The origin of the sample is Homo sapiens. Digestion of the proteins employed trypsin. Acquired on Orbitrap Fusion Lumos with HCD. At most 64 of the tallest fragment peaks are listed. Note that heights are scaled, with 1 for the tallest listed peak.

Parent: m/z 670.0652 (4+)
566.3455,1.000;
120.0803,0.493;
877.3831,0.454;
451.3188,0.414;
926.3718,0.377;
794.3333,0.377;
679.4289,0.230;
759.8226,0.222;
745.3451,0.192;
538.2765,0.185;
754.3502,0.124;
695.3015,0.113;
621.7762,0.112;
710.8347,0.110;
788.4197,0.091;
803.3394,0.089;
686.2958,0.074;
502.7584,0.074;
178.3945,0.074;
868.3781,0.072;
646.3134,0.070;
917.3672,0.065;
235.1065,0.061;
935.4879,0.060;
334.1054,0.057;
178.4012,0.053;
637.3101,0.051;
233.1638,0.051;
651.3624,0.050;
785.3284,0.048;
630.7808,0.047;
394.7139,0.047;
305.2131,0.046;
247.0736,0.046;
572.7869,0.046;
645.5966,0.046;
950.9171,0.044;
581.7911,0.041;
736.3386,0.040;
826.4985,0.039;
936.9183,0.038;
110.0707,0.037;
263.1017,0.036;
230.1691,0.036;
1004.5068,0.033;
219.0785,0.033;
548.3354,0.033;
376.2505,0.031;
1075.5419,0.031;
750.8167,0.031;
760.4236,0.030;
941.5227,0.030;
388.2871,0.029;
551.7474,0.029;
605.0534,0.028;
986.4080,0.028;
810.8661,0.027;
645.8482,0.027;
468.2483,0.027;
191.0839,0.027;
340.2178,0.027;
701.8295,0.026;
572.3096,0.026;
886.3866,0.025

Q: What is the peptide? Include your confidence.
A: [+304.2071]-ATSSHFS[+79.9663]ASEESMDFLDK[+304.2071]
Confidence: confident, 99%

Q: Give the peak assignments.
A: Imm-H (110.0707), Imm-F (120.0803), internal-SM-CO (191.0839), internal-SM (219.0785), internal-DF-CO (235.1065), internal-MD (247.0736), internal-DF (263.1017), tag ion (305.2131), internal-SMD (334.1054), y3^2 (340.2178), b1 (376.2505), b5^2 (394.7139), y1 (451.3188), b6^2 (468.2483), b7-H3PO4^2 (502.7584), b8-H3PO4^2 (538.2765), y2-H2O (548.3354), b7^2 (551.7474), y2 (566.3455), b9-H3PO4^2 (581.7911), b9-H2O^2 (621.7762), b9^2 (630.7808), b10-H3PO4^2 (646.3134), b4 (651.3624), y3 (679.4289), b10-H2O^2 (686.2958), b10^2 (695.3015), b11-H3PO4^2 (710.8347), b11-H2O^2 (750.8167), b12-H3PO4^2 (754.3502), b11^2 (759.8226), a5 (760.4236), b5 (788.4197), b12-H2O^2 (794.3333), b12^2 (803.3394), y4 (826.4985), b14-H3PO4^2 (877.3831), b14-H2O^2 (917.3672), b14^2 (926.3718), b6 (935.4879), y5 (941.5227), b15-H3PO4^2 (950.9171), b7-H3PO4 (1004.5068), b8-H3PO4 (1075.5419)

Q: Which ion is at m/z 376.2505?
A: m/z 376.2505 is b1: the first residue (A), charge 1+.